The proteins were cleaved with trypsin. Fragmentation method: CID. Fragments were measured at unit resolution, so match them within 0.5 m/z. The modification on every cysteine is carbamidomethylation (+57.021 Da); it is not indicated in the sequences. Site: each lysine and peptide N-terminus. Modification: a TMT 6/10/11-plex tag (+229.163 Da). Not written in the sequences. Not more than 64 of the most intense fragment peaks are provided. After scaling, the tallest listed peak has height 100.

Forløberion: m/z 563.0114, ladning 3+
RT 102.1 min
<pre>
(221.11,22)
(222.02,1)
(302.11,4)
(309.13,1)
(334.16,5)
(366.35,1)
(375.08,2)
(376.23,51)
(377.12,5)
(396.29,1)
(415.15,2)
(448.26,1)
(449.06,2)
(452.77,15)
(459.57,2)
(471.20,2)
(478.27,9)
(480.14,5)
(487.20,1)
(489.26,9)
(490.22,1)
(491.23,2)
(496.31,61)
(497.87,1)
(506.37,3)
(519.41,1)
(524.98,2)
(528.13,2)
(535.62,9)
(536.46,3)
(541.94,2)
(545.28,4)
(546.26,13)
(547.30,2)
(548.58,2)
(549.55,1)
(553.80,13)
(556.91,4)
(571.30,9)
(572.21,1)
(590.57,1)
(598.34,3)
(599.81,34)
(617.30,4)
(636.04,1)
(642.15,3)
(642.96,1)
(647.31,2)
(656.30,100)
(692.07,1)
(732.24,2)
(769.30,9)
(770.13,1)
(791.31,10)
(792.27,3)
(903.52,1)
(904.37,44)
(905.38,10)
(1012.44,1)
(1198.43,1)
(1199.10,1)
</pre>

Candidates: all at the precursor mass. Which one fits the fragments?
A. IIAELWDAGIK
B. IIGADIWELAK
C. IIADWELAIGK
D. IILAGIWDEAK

The answer is A. Matched b and y ions stand at 11 for A, 1 for B, 5 for C and 1 for D.

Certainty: very high
Labelled peaks:
y1 +K 376.23
y2 +I 489.26
y3 +G 546.26
y4 +A 617.30
y5 +D 732.24
b5 769.30
b6 2+ +W 478.27
b7 2+ +D 535.62
b8 2+ +A 571.30
b9 2+ +G 599.81
y2-H2O 471.20
b10-H2O 2+ 647.31
b4 or b10 2+ 656.30
parent-H2O 3+ 556.91
y1 iso1 377.12
y2 iso1 490.22
y3 iso1 547.30
b5 iso1 770.13